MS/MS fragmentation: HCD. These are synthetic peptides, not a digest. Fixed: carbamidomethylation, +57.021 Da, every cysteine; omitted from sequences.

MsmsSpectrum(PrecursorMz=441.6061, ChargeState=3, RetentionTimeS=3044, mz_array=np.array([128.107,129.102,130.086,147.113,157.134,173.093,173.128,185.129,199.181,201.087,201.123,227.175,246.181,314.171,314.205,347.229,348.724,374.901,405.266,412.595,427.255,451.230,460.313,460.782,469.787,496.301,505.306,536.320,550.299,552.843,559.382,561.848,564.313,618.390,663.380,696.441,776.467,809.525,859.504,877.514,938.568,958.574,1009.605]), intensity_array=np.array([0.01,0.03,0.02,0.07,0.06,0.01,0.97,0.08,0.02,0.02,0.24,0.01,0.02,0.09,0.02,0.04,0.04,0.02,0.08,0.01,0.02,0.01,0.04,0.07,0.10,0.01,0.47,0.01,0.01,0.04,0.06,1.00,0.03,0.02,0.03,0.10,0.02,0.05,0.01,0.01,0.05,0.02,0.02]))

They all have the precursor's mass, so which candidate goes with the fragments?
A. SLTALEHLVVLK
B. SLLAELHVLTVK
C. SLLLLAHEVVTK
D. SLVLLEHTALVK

Option B: SLLAELHVLTVK. Matched b and y ions per candidate: 4 for A, 17 for B, 9 for C and 5 for D.

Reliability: secure
Assignments: 147.113 y1; 246.181 y2; 347.229 y3; 460.313 y4; 559.382 y5; 696.441 y6; 348.724 y6++; 809.525 y7; 405.266 y7++; 938.568 y8; 469.787 y8++; 1009.605 y9; 505.306 y9++; 561.848 y10++; 374.901 y10+++; 618.390 y11++; 412.595 y11+++; 201.123 b2; 314.205 b3; 129.102 y1-H2O; 130.086 y1-NH3; 460.782 y8-H2O++; 496.301 y9-H2O++; 552.843 y10-H2O++; 958.574 b9-H2O; 173.128 a2; 157.134 int LA-CO; 173.093 int AE-CO; 185.129 int LA; 199.181 int LL-CO; 201.087 int AE; 227.175 int LL; 314.171 int LAE; 427.255 int LLAE; 451.230 int AELH